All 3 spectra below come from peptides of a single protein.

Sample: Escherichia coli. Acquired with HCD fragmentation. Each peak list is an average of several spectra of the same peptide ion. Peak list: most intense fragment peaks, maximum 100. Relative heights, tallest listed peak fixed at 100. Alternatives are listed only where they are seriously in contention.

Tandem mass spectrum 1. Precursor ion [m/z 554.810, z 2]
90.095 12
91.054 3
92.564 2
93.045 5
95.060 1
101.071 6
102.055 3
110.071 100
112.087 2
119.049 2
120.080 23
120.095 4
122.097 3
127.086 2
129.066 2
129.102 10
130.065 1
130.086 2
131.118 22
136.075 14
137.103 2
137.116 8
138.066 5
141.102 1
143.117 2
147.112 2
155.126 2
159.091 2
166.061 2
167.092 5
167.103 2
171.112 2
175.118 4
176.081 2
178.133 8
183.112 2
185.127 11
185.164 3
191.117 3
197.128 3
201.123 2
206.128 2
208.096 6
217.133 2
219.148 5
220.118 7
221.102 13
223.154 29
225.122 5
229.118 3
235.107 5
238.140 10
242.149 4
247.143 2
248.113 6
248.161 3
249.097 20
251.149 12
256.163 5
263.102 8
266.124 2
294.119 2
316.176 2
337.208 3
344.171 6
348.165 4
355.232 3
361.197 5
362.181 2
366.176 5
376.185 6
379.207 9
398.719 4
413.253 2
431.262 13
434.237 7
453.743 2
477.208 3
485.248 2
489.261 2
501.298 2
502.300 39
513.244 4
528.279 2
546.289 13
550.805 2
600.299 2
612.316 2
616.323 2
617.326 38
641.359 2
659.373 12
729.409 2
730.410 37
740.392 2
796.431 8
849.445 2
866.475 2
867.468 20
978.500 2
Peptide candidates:
1) LQHIDFVR(+10.01)A - confident
Interpreted peaks: 256.163 -> y(2); 355.232 -> y(3); 502.300 -> y(4); 617.326 -> y(5); 730.410 -> y(6); 867.468 -> y(7); 434.237 -> y(7)(2+); 242.149 -> b(2); 379.207 -> b(3); 600.299 -> y(5)-NH3; 978.500 -> y(8)-NH3; 489.261 -> y(8)-H2O(2+); 225.122 -> b(2)-NH3; 361.197 -> b(3)-H2O; 362.181 -> b(3)-NH3; 546.289 -> parent-NH3(2+); 201.123 -> ID-CO internal; 219.148 -> FV-CO internal; 223.154 -> HI-CO internal; 229.118 -> ID internal; 235.107 -> DF-CO internal; 247.143 -> FV internal; 251.149 -> HI internal; 263.102 -> DF internal; 266.124 -> QH internal; 366.176 -> HID internal; 376.185 -> IDF internal; 413.253 -> FVR(+10.01) internal; 513.244 -> HIDF internal; 528.279 -> DFVR(+10.01) internal; 101.071 -> imm Q; 110.071 -> imm H; 120.080 -> imm F

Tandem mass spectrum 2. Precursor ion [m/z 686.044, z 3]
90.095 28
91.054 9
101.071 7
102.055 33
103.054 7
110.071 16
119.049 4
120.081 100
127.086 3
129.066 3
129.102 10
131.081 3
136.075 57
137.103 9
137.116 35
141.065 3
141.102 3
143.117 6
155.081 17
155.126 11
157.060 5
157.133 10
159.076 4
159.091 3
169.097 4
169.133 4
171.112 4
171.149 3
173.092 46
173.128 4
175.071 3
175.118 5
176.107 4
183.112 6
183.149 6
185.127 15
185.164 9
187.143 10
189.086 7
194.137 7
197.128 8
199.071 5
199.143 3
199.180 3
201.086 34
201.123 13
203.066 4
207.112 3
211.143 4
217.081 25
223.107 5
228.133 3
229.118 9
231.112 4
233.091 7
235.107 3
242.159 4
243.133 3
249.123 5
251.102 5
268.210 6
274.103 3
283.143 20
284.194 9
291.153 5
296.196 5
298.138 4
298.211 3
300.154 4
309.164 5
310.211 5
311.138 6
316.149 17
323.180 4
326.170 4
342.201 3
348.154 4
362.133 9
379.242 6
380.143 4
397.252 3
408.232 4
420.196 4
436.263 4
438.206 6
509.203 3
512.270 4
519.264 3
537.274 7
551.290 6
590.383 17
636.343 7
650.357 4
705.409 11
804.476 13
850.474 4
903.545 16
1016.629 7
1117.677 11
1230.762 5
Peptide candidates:
1) AEFYSEVLTIVVDGK(+8.01)EIK(+8.01) - confident
Interpreted peaks: 155.126 -> y(1); 268.210 -> y(2); 397.252 -> y(3); 590.383 -> y(5); 705.409 -> y(6); 804.476 -> y(7); 903.545 -> y(8); 1016.629 -> y(9); 1117.677 -> y(10); 1230.762 -> y(11); 201.086 -> b(2); 348.154 -> b(3); 137.116 -> y(1)-H2O; 379.242 -> y(3)-H2O; 173.092 -> a(2); 298.138 -> SEV-H2O internal; 309.164 -> DGK(+8.01) internal; 316.149 -> SEV internal; 323.180 -> GK(+8.01)E internal; 342.201 -> EVL internal; 362.133 -> YSE-H2O internal; 380.143 -> YSE internal; 408.232 -> VDGK(+8.01) internal; 436.263 -> GK(+8.01)EI internal; 438.206 -> DGK(+8.01)E internal; 102.055 -> imm E; 120.081 -> imm F; 136.075 -> imm Y

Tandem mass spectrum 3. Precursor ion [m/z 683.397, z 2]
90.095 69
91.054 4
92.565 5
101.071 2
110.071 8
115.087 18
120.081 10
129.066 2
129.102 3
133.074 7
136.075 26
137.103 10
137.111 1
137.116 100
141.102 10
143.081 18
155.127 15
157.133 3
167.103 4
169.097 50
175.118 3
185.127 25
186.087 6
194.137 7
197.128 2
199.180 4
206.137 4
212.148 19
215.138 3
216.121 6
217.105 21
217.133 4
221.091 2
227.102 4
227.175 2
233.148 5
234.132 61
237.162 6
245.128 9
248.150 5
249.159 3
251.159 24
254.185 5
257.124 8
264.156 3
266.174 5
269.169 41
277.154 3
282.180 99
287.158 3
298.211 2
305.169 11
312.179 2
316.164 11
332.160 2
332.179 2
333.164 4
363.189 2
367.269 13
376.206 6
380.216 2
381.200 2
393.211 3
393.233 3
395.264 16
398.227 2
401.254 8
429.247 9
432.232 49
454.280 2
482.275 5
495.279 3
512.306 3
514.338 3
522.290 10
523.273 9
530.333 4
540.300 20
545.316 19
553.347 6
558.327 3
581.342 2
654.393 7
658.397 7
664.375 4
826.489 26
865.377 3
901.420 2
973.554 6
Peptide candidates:
1) AANK(+8.01)FPAIIYGGK(+8.01) - confident
Interpreted peaks: 155.127 -> y(1); 212.148 -> y(2); 269.169 -> y(3); 432.232 -> y(4); 545.316 -> y(5); 658.397 -> y(6); 826.489 -> y(8); 973.554 -> y(9); 143.081 -> b(2); 257.124 -> b(3); 393.233 -> b(4); 540.300 -> b(5); 137.116 -> y(1)-H2O; 194.137 -> y(2)-H2O; 251.159 -> y(3)-H2O; 376.206 -> b(4)-NH3; 522.290 -> b(5)-H2O; 523.273 -> b(5)-NH3; 115.087 -> a(2); 512.306 -> a(5); 282.180 -> PAI internal; 298.211 -> AII internal; 316.164 -> FPA internal; 395.264 -> PAII internal; 398.227 -> NK(+8.01)F internal; 429.247 -> FPAI internal; 495.279 -> NK(+8.01)FP internal; 558.327 -> PAIIY internal; 120.081 -> imm F; 136.075 -> imm Y

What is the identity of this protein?
Large ribosomal subunit protein bL25 (rplY, P68919).

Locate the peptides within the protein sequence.
AANKFPAIIYGGK (22-34), AEFYSEVLTIVVDGKEIK (54-71), LQHIDFVRA (86-94).

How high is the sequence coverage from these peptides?
40 of 94 residues; coverage 43%.